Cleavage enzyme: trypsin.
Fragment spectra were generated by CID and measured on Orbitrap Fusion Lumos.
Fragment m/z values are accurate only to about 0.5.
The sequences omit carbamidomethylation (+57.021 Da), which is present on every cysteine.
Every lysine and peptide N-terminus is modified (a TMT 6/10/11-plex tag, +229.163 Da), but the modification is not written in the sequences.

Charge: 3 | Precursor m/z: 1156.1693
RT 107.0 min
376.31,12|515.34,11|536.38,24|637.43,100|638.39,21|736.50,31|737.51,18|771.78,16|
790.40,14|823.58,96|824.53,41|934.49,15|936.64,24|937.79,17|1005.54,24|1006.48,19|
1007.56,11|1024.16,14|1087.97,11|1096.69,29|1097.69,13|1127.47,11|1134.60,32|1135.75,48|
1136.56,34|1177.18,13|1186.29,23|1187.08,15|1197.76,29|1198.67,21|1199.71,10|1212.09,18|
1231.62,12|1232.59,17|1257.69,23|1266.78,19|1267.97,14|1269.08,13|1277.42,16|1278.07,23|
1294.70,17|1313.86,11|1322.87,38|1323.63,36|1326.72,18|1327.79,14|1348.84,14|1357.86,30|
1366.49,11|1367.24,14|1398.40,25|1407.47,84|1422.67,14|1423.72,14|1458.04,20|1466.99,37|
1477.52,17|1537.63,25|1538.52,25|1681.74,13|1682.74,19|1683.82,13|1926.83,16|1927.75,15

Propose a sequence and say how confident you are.
WVCDGSAECQDGSDESQETCLSVTCK
Confidence: 0.99

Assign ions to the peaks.
y1: 376.31
y2: 536.38
y3: 637.43
y4: 736.50
y5: 823.58
y6: 936.64
y7: 1096.69
y8: 1197.76
y9: 1326.72
y19^2: 1231.62
b2: 515.34
b4: 790.40
b6: 934.49
b7: 1005.54
b8: 1134.60
b9: 1294.70
b10: 1422.67
b11: 1537.63
b13: 1681.74
b18^2: 1135.75
b19^2: 1186.29
b21^2: 1322.87
b22^2: 1366.49
b19-18^2: 1177.18
y3 M+1: 638.39
y4 M+1: 737.51
y5 M+1: 824.53
y6 M+1: 937.79
b7 M+1: 1006.48
y7 M+1: 1097.69
y8 M+1: 1198.67
y9 M+1: 1327.79
b10 M+1: 1423.72
b11 M+1: 1538.52

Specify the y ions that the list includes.
y1, y2, y3, y4, y5, y6, y7, y8, y9 and y19.

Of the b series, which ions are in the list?
b2, b4, b6, b7, b8, b9, b10, b11, b13, b18, b19, b21 and b22.